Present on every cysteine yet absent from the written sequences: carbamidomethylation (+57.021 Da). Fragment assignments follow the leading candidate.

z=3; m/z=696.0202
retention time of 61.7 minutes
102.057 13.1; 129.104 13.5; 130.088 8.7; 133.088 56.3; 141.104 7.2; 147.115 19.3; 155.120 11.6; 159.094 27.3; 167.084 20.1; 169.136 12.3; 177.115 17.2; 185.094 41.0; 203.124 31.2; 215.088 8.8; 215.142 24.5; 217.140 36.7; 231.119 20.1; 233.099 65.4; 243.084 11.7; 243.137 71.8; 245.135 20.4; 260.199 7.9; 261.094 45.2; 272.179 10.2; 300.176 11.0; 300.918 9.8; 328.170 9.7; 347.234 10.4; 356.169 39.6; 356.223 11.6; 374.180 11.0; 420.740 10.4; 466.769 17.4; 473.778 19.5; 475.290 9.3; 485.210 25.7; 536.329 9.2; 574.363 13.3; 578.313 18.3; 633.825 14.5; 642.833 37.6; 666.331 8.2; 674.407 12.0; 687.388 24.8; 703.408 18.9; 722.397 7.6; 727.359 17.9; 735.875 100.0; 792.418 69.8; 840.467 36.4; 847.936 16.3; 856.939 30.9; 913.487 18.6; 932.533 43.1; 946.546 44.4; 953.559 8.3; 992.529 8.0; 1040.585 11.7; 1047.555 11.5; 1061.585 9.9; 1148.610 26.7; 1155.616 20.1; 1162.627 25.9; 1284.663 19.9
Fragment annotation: y12²⁺ = 735.875, int(LE) = 243.137, y13²⁺ = 792.418, a2 = 233.099, b2 = 261.094, b3-H2O = 356.169, y11²⁺ = 642.833, int(ML-CO) = 217.140, y7 = 840.467, y14²⁺ = 856.939, imm W = 159.094, b4-H2O = 485.210, int(LE-CO) = 215.142, int(ML) = 245.135, y10 = 1155.616, y11 = 1284.663, y1 = 147.115, y6 = 703.408, y15²⁺ = 913.487, y10²⁺ = 578.313, y12-NH3²⁺ = 727.359, y14-H2O²⁺ = 847.936, y11-H2O²⁺ = 633.825, y1-H2O = 129.104, y5 = 574.363, a1 = 102.057, b2-H2O = 243.084, y9 = 1040.585, int(LEL) = 356.223, int(LW) = 300.176, b3 = 374.180, y3 = 347.234, y7²⁺ = 420.740, int(LW-CO) = 272.179, y4 = 475.290, y1-NH3 = 130.088, y8 = 953.559, y2 = 260.199
ID: EMLELWEDSIHEVQSLK (prob. 0.99)
Modifications: none
Molecular formula: C92H144N22O31S
Theoretical neutral mass: 2085.0089 Da
Mass error: +14.3 ppm
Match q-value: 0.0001
Observed mass: 2085.039 Da
Order taken from the database: E1-M2

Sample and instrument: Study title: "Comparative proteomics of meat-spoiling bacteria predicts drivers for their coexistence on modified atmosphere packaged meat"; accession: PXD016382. Experimental condition: material: bacterial cells; medium: meat simulation medium; time: exponential growth phase. The protease here was trypsin. Which instrument and fragmentation? Q Exactive HF-X and HCD.